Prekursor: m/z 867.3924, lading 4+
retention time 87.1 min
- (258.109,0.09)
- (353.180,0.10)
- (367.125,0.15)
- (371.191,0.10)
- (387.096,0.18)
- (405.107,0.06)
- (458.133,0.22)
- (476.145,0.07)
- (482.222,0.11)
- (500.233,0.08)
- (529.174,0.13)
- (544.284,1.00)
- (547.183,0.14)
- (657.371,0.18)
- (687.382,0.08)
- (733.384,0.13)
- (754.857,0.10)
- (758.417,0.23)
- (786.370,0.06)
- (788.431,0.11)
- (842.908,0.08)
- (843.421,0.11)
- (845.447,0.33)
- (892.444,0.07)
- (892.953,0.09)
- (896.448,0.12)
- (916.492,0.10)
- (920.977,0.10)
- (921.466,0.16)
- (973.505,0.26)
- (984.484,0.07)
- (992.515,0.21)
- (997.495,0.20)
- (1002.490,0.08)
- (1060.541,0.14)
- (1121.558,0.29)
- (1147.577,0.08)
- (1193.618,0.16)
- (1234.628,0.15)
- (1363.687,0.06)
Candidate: EDC[+57.0215]AAPLGM[+15.9949]TDHSIADSSITASSSSGGSTLPSQGR
Est. probability: 0.60
Neutral mass: 3465.540 Da
Ions assigned:
* 544.284 = y5
* 845.447 = y8
* 758.417 = y7
* 458.133 = b4-18
* 657.371 = y6
* 387.096 = b3-18
* 547.183 = b5
* 529.174 = b5-18
* 476.145 = b4
* 405.107 = b3

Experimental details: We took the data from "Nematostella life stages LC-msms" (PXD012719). organism=Nematostella vectensis. Proteolytic enzyme: trypsin. The fragmentation method was HCD, and the measurements were made on Q Exactive.